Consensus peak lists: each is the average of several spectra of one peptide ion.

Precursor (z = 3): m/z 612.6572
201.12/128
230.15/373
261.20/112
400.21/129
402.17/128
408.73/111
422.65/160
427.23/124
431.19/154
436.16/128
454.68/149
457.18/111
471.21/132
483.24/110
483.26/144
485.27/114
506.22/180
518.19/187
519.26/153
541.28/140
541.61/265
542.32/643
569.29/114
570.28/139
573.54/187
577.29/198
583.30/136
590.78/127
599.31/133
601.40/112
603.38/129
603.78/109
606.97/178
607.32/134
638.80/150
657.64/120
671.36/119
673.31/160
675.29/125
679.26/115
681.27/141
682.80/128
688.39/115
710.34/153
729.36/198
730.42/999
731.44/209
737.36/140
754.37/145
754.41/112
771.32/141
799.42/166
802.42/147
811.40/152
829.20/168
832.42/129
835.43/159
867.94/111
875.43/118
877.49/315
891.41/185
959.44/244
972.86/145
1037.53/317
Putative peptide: TKVNVEQC[Carbamidomethyl]FEELVLK
P(correct): 99%
PTMs: carbamidomethylation on C8
Formula: C81H134N20O26S
Calculated mass: 1834.9499 Da
Matched intensity: 43%
Backbone bonds with an ion: 9 of 14
Residues whose order the peaks leave open: N4-V5, L12-K15
Ions assigned: 730.42 y6 | 542.32 b5 | 230.15 b2 | 1037.53 y8 | 877.49 y7 | 959.44 b8 | 731.44 y6 M+1 | 606.97 precursor-NH3 3+ | 799.42 b7 | 519.26 y8 2+ | 638.80 y10-H2O 2+ | 754.37 y12 2+ | 583.30 y9 2+ | 471.21 int(NVEQ) | 400.21 b7 2+ | 436.16 int(QC[Carbamidomethyl]F) | 682.80 b11 2+ | 671.36 b6 | 867.94 y14 2+

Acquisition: The sample was prepared from Zea mays. Fragmentation was carried out by CID.